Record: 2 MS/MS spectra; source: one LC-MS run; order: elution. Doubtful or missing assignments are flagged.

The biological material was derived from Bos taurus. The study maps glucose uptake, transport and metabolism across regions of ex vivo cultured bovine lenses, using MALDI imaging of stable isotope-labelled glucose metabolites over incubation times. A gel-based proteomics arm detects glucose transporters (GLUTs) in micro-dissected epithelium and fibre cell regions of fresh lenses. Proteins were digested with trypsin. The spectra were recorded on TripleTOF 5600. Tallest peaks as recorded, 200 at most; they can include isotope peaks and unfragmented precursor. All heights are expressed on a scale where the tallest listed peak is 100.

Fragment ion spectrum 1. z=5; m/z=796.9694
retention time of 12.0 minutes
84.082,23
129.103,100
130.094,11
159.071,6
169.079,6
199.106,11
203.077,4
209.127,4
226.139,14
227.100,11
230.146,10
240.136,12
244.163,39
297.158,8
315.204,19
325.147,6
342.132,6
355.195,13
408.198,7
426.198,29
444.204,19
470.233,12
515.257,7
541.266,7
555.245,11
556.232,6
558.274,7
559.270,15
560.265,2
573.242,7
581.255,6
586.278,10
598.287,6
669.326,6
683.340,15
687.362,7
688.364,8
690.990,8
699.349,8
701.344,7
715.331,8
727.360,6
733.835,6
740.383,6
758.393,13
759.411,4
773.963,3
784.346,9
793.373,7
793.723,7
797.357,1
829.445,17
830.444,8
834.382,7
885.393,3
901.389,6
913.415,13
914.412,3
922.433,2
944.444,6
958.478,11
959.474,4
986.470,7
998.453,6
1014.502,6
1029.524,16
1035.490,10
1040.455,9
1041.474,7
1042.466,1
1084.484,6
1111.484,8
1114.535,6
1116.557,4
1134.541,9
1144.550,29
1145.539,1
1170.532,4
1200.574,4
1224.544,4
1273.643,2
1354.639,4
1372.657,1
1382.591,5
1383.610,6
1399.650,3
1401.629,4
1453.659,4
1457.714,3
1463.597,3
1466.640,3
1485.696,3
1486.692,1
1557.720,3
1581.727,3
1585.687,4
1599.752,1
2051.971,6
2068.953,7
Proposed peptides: unassigned
Measured neutral mass: 3979.811 Da

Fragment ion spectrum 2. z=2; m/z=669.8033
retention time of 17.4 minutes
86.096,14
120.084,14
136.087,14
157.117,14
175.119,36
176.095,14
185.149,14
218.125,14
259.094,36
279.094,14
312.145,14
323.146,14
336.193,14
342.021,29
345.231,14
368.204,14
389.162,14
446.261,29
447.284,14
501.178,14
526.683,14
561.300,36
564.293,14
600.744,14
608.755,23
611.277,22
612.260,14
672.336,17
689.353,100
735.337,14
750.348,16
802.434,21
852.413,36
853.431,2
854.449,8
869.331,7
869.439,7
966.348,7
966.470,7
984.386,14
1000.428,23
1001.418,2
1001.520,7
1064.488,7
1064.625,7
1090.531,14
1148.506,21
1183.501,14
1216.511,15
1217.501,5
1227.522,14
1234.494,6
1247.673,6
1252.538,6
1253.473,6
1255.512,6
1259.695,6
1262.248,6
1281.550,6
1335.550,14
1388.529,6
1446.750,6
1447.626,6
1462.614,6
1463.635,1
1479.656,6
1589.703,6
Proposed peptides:
1. DYEEIGPSIC[Carbamidomethyl]R (prob. 0.45)
Measured neutral mass: 1337.592 Da
Ion assignments:
  86.096 imm. L/I
  175.119 y1
  279.094 b2
  689.353 y6
  802.434 y7